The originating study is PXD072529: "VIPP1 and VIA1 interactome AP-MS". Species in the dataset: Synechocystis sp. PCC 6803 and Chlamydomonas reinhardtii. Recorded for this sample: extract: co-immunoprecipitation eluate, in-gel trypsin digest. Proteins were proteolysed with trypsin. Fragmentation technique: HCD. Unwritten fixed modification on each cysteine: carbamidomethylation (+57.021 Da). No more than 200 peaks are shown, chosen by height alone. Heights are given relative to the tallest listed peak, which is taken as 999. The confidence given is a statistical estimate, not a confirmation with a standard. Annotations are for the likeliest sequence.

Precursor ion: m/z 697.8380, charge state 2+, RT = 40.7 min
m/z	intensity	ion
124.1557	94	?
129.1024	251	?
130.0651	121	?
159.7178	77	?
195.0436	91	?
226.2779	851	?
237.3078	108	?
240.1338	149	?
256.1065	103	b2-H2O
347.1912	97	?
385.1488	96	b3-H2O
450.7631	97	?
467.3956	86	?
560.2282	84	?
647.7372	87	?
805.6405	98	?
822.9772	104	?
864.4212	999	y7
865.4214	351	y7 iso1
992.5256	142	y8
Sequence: WSEKPENTFTR, about even, 60% / other, about even, 40%